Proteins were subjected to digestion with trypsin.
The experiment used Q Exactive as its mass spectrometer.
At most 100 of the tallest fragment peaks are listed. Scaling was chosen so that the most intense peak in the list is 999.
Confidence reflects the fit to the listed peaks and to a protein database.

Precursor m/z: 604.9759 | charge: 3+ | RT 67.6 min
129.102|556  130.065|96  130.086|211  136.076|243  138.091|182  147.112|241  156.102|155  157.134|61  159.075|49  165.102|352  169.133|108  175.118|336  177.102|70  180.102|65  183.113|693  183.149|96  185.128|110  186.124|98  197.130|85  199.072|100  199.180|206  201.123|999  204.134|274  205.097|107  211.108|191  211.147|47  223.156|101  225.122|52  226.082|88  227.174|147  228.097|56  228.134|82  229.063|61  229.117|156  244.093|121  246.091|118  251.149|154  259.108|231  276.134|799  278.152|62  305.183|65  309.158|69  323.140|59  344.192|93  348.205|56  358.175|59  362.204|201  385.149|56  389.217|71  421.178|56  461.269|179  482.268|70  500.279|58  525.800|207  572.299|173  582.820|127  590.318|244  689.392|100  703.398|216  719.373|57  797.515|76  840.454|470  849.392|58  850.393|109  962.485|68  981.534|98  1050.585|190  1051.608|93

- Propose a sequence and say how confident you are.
  EVFGSENPLHIEVGTGK
Assignment confidence: very high

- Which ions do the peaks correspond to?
  y1	147.112
y2	204.134
y3	305.183
y4	362.204
y5	461.269
y6	590.318
y7	703.398
y8	840.454
y10	1050.585
y10++	525.800
y11++	582.820
y14++	719.373
b2	229.117
y1-H2O	129.102
y1-NH3	130.086
y2-H2O	186.124
y4-H2O	344.192
y6-H2O	572.299
b2-H2O	211.108
b3-H2O	358.175
a2	201.123
int(PLH)	348.205
int(PLHIEV)	689.392